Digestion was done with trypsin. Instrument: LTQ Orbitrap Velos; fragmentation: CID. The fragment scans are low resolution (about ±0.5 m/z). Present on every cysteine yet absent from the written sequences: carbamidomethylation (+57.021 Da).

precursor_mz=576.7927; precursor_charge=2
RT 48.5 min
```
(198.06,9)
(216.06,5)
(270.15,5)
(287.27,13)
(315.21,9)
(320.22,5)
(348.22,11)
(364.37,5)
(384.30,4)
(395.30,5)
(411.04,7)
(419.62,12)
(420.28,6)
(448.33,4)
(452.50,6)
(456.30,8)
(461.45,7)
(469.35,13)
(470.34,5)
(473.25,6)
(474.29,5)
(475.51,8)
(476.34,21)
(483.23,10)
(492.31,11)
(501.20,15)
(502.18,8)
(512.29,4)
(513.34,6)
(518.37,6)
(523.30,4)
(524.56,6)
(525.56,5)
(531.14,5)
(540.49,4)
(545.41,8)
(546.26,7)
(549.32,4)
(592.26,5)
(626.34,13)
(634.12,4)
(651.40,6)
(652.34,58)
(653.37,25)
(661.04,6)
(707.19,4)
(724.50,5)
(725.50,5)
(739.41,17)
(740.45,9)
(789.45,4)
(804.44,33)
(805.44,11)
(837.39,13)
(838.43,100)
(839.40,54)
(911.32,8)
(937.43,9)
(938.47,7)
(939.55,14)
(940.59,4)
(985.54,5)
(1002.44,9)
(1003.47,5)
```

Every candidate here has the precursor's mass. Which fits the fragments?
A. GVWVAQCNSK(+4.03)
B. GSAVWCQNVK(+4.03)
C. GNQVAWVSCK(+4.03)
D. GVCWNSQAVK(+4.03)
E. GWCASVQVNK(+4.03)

B (GSAVWCQNVK(+4.03)). b and y ion matches: 4 for A, 13 for B, 2 for C, 1 for D and 6 for E.

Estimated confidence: 99%
Peak assignments:
mz,ion
838.43,y6
652.34,y5
839.40,y6 13C
653.37,y5 13C
501.20,b5
469.35,y7^2
287.27,a4
419.62,y6^2
492.31,y4
483.23,b5-H2O
198.06,b3-H2O
315.21,b4
937.43,y7
1002.44,b9
473.25,a5
364.37,y3
1003.47,b9 13C
216.06,b3
789.45,b7